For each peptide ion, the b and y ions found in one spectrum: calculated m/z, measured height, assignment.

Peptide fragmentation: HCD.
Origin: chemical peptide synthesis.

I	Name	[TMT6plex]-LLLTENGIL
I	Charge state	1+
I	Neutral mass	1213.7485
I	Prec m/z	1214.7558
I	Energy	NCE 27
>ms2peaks
1083.661   100 <b_8>
569.422   48 <b_3>
799.513   40 <b_5>
970.577   40 <b_7>
456.338   34 <b_2>
913.556   34 <b_6>
670.470   28 <b_4>
343.254   19 <b_1>
872.509   3 <y_8>
759.425   1 <y_7>

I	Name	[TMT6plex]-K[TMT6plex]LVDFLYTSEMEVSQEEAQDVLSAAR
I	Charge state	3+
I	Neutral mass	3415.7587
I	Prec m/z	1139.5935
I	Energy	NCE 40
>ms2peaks
457.807   100 <b_4^2>
587.884   64 <b_6^2>
531.342   55 <b_5^2>
616.378   33 <y_6>
914.608   32 <b_4>
669.415   30 <b_7^2>
1403.676   24 <y_13>
1174.760   22 <b_6>
175.119   21 <y_1>
719.939   21 <b_8^2>
827.976   21 <b_10^2>
930.500   20 <y_9>
1061.676   17 <b_5>
1188.585   15 <y_11>
1059.543   12 <y_10>
404.225   11 <y_4>
400.294   10 <b_3^2>
517.309   9 <y_5>
763.455   9 <b_9^2>
731.405   8 <y_7>
799.581   8 <b_3>
859.463   8 <y_8>
700.512   6 <b_2>
893.497   6 <b_11^2>
1316.644   6 <y_12>
1337.823   6 <b_7>
246.156   5 <y_2>
1502.745   5 <y_14>
294.218   4 <b_1^2>
317.193   4 <y_3>
350.760   4 <b_2^2>
958.018   4 <b_12^2>

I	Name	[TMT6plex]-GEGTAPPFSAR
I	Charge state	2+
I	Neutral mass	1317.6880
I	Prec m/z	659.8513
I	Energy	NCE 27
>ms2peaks
645.341   100 <b_5>
175.119   39 <y_1>
674.362   37 <y_6>
416.234   34 <b_2>
574.303   22 <b_4>
903.468   20 <y_9>
1144.584   13 <b_10>
287.192   11 <b_1>
986.514   10 <b_8>
745.399   9 <y_7>
473.256   7 <b_3>
742.393   7 <b_6>
246.156   5 <y_2>
846.447   4 <y_8>
1032.511   4 <y_10>

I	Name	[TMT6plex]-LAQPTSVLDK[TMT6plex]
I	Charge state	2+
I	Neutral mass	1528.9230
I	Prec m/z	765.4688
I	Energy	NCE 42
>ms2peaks
376.276   100 <y_1>
343.254   88 <b_1>
414.291   83 <b_2>
542.350   53 <b_3>
491.303   19 <y_2>
604.387   18 <y_3>
988.588   17 <y_7>
790.487   7 <y_5>
827.482   7 <b_6>
703.455   5 <y_4>
740.450   4 <b_5>
891.535   4 <y_6>
926.551   3 <b_7>
1154.662   3 <b_9>
1187.683   3 <y_9>
1039.635   2 <b_8>
639.403   1 <b_4>

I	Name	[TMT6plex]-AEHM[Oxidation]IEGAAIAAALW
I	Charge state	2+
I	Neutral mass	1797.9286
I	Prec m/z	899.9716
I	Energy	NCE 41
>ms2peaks
507.250   100 <b_7^2>
542.768   94 <b_8^2>
578.287   52 <b_9^2>
567.309   26 <b_3>
430.250   12 <b_2>
205.097   11 <y_1>
714.344   8 <b_4>
318.181   5 <y_2>
301.207   3 <b_1>
634.829   2 <b_10^2>
827.428   2 <b_5>
1084.529   2 <b_8>
1155.567   2 <b_9>
956.471   1 <b_6>

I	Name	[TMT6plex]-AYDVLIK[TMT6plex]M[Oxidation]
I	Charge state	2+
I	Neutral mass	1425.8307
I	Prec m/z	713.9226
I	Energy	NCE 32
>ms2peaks
579.298   100 <b_3>
631.400   89 <b_7^2>
791.450   47 <b_5>
904.534   43 <b_6>
678.366   42 <b_4>
848.548   27 <y_5>
301.207   26 <b_1>
523.311   15 <y_2>
464.271   14 <b_2>
1126.638   14 <y_7>
749.479   11 <y_4>
636.395   8 <y_3>
963.575   8 <y_6>
482.291   3 <y_6^2>

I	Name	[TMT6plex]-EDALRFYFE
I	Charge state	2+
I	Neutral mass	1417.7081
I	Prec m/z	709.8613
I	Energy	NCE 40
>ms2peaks
474.240   100 <b_2>
545.277   99 <b_3>
945.483   99 <y_7>
407.735   67 <b_5^2>
658.361   54 <b_4>
295.129   48 <y_2>
359.213   27 <b_1>
1060.510   20 <y_8>
148.060   18 <y_1>
562.801   15 <b_7^2>
481.269   13 <b_6^2>
761.362   11 <y_5>
473.245   10 <y_7^2>
636.335   10 <b_8^2>
874.446   5 <y_6>

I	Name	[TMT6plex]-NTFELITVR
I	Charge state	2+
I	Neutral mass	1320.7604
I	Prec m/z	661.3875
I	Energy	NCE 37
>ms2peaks
721.372   100 <b_4>
834.456   79 <b_5>
175.119   76 <y_1>
601.403   31 <y_5>
344.213   26 <b_1>
947.540   26 <b_6>
445.261   21 <b_2>
592.329   19 <b_3>
978.562   18 <y_8>
877.514   13 <y_7>
1048.588   12 <b_7>
274.187   9 <y_2>
375.235   9 <y_3>
730.446   9 <y_6>
488.319   7 <y_4>
439.261   1 <y_7^2>

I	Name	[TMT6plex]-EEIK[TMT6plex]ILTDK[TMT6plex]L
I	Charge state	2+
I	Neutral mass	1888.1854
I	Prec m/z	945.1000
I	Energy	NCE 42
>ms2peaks
489.360   100 <y_2>
488.255   84 <b_2>
958.597   74 <b_4>
359.213   33 <b_1>
601.339   31 <b_3>
1071.681   31 <b_5>
818.518   30 <y_5>
705.434   25 <y_4>
931.603   21 <y_6>
1400.840   20 <b_8>
1184.766   16 <b_6>
643.410   14 <b_7^2>
604.387   13 <y_3>
700.924   10 <b_8^2>
1285.813   7 <b_7>
644.934   5 <y_7^2>
765.997   5 <y_9^2>
879.553   5 <b_9^2>
1288.860   5 <y_7>
536.344   4 <b_5^2>
701.476   3 <y_8^2>

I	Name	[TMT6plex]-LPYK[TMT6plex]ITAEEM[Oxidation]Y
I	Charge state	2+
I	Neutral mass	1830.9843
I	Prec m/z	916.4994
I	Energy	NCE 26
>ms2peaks
343.254   100 <b_1>
752.445   100 <b_9^2>
1489.745   90 <y_10>
825.962   71 <b_10^2>
687.924   50 <b_8^2>
623.402   22 <b_7^2>
587.884   20 <b_6^2>
745.376   20 <y_10^2>
537.360   17 <b_5^2>
1374.840   13 <b_8>
1073.712   12 <b_5>
1503.882   12 <b_9>
329.117   11 <y_2>
1174.760   9 <b_6>
1245.797   9 <b_7>
960.628   8 <b_4>
603.370   5 <b_3>
1229.629   5 <y_8>
759.287   4 <y_6>
872.371   3 <y_7>
458.159   2 <y_3>
658.239   2 <y_5>